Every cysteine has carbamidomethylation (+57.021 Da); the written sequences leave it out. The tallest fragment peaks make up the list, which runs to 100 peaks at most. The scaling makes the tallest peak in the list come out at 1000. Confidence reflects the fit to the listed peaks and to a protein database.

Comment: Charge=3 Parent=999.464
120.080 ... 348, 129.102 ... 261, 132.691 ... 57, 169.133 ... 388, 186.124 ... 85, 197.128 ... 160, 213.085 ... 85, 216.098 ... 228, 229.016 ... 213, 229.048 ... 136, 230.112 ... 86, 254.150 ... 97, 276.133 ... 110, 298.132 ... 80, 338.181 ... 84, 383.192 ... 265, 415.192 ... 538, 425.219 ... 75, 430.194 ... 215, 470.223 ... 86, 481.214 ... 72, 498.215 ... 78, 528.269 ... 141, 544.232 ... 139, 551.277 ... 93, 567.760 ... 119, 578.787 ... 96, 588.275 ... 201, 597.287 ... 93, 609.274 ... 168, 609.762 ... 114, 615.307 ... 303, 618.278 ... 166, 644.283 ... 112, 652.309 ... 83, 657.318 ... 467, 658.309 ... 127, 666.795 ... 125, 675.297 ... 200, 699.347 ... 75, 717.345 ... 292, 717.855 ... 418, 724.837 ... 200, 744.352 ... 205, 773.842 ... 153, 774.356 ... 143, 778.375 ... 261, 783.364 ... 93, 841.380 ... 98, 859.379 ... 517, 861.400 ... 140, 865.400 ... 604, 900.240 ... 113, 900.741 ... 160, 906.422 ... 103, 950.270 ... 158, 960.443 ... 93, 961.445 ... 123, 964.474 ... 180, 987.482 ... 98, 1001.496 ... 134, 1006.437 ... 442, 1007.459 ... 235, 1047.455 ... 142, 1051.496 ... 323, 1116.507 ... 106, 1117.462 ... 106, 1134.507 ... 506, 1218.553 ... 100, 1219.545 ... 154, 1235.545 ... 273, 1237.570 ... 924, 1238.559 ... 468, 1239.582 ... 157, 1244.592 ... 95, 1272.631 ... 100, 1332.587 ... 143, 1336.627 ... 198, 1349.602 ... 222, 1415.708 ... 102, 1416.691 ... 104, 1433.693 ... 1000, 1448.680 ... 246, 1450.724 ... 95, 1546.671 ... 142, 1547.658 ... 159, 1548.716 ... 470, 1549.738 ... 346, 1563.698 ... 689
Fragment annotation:
| m/z | ion |
|---|---|
| 186.124 | b(2) |
| 717.345 | b(12)++ |
| 724.837 | y(13)++ |
| 773.842 | y(14)-NH3++ |
| 961.445 | b(8) |
| 1433.693 | b(12) |
| 1448.680 | y(13) |
| 1546.671 | y(14)-NH3 |
| 1548.716 | b(13) |
| 1563.698 | y(14) |
ID: KGRLDM[Oxidation]DEMELVDLGDGRDKDCNLSV
Estimated probability: 0.55
Not ruled out: another sequence or form - 0.45
Neutral mass: 2995.370 Da

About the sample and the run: Organism(s): Homo sapiens. Recorded for this sample: material: frontal cortex; clinical group: Alzheimer's disease. The proteins had been digested by Lys-N. The fragmentation method was HCD, and the measurements were made on Orbitrap Eclipse.